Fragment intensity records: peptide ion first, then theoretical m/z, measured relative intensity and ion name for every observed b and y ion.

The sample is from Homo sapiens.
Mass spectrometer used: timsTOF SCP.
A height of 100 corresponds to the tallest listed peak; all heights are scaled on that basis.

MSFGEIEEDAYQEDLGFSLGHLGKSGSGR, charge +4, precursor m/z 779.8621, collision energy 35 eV
(219.080 | 9) [b2]
(319.172 | 9) [y3]
(376.194 | 10) [y4]
(423.170 | 4) [b4]
(449.746 | 28) [y9++]
(463.226 | 17) [y5]
(478.257 | 25) [y10++]
(534.799 | 39) [y11++]
(552.212 | 23) [b5]
(578.315 | 39) [y12++]
(591.321 | 8) [y6]
(648.342 | 29) [y7]
(651.849 | 56) [y13++]
(665.296 | 27) [b6]
(680.360 | 100) [y14++]
(736.902 | 15) [y15++]
(761.426 | 12) [y8]
(794.339 | 22) [b7]
(794.416 | 42) [y16++]
(858.937 | 20) [y17++]
(898.485 | 2) [y9]
(922.966 | 18) [y18++]
(923.382 | 2) [b8]
(955.507 | 8) [y10]
(1004.498 | 4) [y19++]
(1038.408 | 15) [b9]
(1040.016 | 9) [y20++]
(1068.591 | 9) [y11]
(1097.530 | 9) [y21++]
(1109.446 | 2) [b10]
(1162.051 | 7) [y22++]
(1226.572 | 3) [y23++]
(1272.509 | 2) [b11]

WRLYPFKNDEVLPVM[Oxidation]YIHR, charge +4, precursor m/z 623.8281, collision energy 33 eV
(312.178 | 91) [y2]
(343.188 | 50) [b2]
(417.718 | 72) [y6++]
(425.262 | 25) [y3]
(456.272 | 40) [b3]
(466.245 | 100) [y7++]
(553.301 | 50) [b8++]
(588.325 | 93) [y4]
(610.814 | 67) [b9++]
(619.335 | 74) [b4]
(636.842 | 52) [y10++]
(675.336 | 44) [b10++]
(716.388 | 59) [b5]
(724.870 | 83) [b11++]
(735.361 | 40) [y5]
(781.412 | 97) [b12++]
(834.429 | 24) [y6]
(863.456 | 34) [b6]
(931.482 | 30) [y7]
(1658.869 | 8) [b13]

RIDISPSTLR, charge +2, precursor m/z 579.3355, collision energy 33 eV
(385.219 | 100) [b3]
(476.283 | 26) [y4]
(498.303 | 66) [b4]
(573.336 | 56) [y5]
(585.336 | 97) [b5]
(660.367 | 49) [y6]
(682.388 | 74) [b6]
(769.420 | 12) [b7]
(773.452 | 64) [y7]
(870.468 | 29) [b8]

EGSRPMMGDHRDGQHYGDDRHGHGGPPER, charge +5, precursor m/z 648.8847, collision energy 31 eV
(249.637 | 47) [y4++]
(401.214 | 17) [y3]
(430.204 | 16) [b4]
(498.267 | 12) [y4]
(550.279 | 68) [y10++]
(607.792 | 40) [y11++]
(612.310 | 21) [y6]
(627.777 | 36) [b11++]
(685.290 | 34) [b12++]
(693.817 | 49) [y13++]
(775.348 | 100) [y14++]
(777.830 | 6) [b14++]
(806.390 | 14) [y8]
(961.387 | 33) [b9]
(1013.916 | 30) [b18++]

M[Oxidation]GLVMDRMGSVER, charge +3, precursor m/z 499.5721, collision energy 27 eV
(205.064 | 52) [b2]
(318.148 | 9) [b3]
(403.230 | 38) [y3]
(417.716 | 100) [y7++]
(475.230 | 75) [y8++]
(490.262 | 52) [y4]
(504.227 | 55) [b9++]
(540.750 | 51) [y9++]
(547.283 | 19) [y5]
(590.284 | 73) [y10++]
(646.826 | 37) [y11++]
(675.337 | 85) [y12++]
(678.324 | 62) [y6]
(834.425 | 10) [y7]

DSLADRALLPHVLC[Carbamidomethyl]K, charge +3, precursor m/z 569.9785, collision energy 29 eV
(307.143 | 100) [y2]
(328.681 | 78) [y5++]
(377.207 | 86) [y6++]
(420.228 | 37) [y3]
(656.355 | 62) [y5]
(658.315 | 52) [b6]
(729.353 | 36) [b7]
(753.408 | 47) [y6]
(842.437 | 82) [b8]

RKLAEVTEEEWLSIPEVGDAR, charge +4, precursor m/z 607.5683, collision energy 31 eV
(246.156 | 89) [y2]
(418.204 | 23) [y4]
(469.325 | 34) [b4]
(517.273 | 43) [y5]
(528.788 | 100) [y10++]
(593.309 | 58) [b10++]
(646.315 | 41) [y6]
(686.349 | 47) [y12++]
(743.368 | 51) [y7]
(1015.489 | 20) [y18++]

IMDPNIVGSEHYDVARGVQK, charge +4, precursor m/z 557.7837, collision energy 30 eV
(374.240 | 59) [y3]
(379.238 | 37) [y7++]
(431.261 | 51) [y4]
(571.254 | 48) [b5]
(586.812 | 62) [y10++]
(651.333 | 67) [y11++]
(658.399 | 33) [y6]
(684.339 | 32) [b6]
(694.849 | 100) [y12++]
(723.360 | 93) [y13++]
(757.468 | 97) [y7]
(772.894 | 44) [y14++]
(829.436 | 71) [y15++]
(872.495 | 71) [y8]
(886.458 | 52) [y16++]
(1035.558 | 44) [y9]

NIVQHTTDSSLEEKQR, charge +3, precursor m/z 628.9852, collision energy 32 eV
(303.178 | 31) [y2]
(327.203 | 47) [b3]
(347.188 | 66) [b6++]
(397.711 | 42) [b7++]
(431.272 | 64) [y3]
(455.261 | 100) [b4]
(498.741 | 34) [b9++]
(560.315 | 35) [y4]
(647.318 | 34) [y11++]
(689.358 | 39) [y5]
(715.847 | 57) [y12++]
(779.876 | 54) [y13++]
(802.442 | 38) [y6]
(829.411 | 34) [y14++]